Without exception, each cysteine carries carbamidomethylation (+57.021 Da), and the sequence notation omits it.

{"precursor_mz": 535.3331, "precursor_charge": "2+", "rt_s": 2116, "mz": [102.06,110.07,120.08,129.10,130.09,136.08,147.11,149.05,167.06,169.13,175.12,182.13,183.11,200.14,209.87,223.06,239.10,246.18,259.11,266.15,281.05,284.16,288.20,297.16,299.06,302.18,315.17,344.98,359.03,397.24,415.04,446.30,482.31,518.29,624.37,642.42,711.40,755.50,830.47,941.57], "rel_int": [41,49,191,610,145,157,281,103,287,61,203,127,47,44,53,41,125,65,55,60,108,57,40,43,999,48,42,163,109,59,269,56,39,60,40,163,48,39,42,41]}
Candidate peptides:
1. KADLPVSIVK [0.99]
Modified residues: none
Elemental formula: C49H88N12O14
Cleavages seen: 8 of 9
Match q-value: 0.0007
Observed mass: 1068.652 Da
Order not fixed by the main ion series: P5-V6
Explained peaks:
y1-H2O: 129.10
y1-NH3: 130.09
y1: 147.11
b2-H2O: 182.13
b2-NH3: 183.11
b2: 200.14
y2: 246.18
int. PVS-H2O: 266.15
int. PVS: 284.16
b3-H2O: 297.16
b3: 315.17
int. LPVS: 397.24
y4: 446.30
b6: 624.37
y6: 642.42
b7: 711.40
y7: 755.50
y9: 941.57

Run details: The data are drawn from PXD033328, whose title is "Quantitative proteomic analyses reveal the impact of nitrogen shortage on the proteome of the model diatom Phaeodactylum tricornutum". Sample: Phaeodactylum tricornutum. Sample details: strain: Pt1 CCMP2561; material: cells; time: 7 days. The proteins underwent trypsin digestion. Acquisition details: instrument Q Exactive HF, fragmentation HCD.